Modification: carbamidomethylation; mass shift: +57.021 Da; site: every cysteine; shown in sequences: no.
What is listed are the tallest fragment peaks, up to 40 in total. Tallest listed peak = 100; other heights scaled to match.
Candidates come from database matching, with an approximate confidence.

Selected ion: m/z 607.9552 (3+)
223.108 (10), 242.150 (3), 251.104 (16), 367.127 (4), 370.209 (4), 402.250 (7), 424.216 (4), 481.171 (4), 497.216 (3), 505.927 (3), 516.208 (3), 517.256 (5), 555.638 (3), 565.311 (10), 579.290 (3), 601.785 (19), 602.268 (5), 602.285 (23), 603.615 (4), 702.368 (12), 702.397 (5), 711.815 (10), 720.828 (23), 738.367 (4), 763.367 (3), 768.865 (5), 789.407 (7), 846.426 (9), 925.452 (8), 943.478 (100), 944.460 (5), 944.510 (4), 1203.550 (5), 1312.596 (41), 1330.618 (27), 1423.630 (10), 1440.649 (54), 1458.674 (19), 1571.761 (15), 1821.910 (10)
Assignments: 402.25 y3 | 565.31 y4 | 702.37 y5 | 789.41 y6 | 846.43 y7 | 943.48 y8 | 601.79 y11 2+ | 1330.62 y12 | 1458.67 y13 | 1571.76 y14 | 251.10 b2 | 223.11 a2 | 602.29 p-NH3 3+ | 242.15 int LQ | 370.21 int LQQ
Best candidate: SYLQQGSDPGSHYNIR (confident, 99%)
Calculated monoisotopic mass: 1820.8442 Da; Error: -0.2 ppm; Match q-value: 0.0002; Measured neutral mass: 1820.844 Da

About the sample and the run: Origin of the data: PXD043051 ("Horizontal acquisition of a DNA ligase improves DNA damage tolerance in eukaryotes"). Sample source (organism): Adineta vaga. Sample details: material: whole animal soluble protein extract. The digesting enzyme was trypsin. The instrument was timsTOF Pro.